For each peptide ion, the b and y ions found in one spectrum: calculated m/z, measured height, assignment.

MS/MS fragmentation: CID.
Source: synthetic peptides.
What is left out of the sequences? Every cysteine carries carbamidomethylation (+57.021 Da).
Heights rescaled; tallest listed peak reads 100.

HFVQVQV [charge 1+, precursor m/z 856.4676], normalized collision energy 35
285.135	13	b2
345.213	5	y3
384.203	13	b3
473.272	5	y4
512.262	37	b4
572.340	10	y5
611.330	100	b5
719.409	2	y6
739.389	75	b6

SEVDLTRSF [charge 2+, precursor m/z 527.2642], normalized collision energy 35
166.086	12	y1
217.082	65	b2
253.118	41	y2
316.150	30	b3
401.209	7	b7++
409.219	34	y3
419.227	25	y7++
431.177	22	b4
444.725	25	b8++
483.748	2	y8++
510.267	72	y4
544.261	28	b5
623.351	28	y5
645.309	16	b6
738.378	83	y6
801.410	69	b7
837.446	100	y7
888.442	30	b8

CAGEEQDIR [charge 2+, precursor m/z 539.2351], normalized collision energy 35
175.119	13	y1
232.075	29	b2
266.148	3	y4++
288.203	84	y2
289.096	21	b3
330.669	2	y5++
403.230	19	y3
418.139	23	b4
423.701	8	y7++
459.220	5	y8++
531.289	57	y4
547.182	7	b5
660.331	46	y5
675.240	9	b6
789.374	12	y6
790.267	77	b7
846.395	100	y7
903.351	11	b8
917.432	3	y8

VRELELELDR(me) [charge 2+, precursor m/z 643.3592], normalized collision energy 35
189.135	16	y1
256.177	6	b2
304.162	2	y2
314.177	1	b5++
385.219	5	b3
417.246	23	y3
435.240	1	b7++
498.303	4	b4
515.774	1	y8++
546.288	9	y4
549.295	1	b9++
593.825	6	y9++
627.346	27	b5
659.372	31	y5
740.430	9	b6
788.415	14	y6
869.473	39	b7
901.499	17	y7
982.557	11	b8
1030.542	33	y8
1097.584	100	b9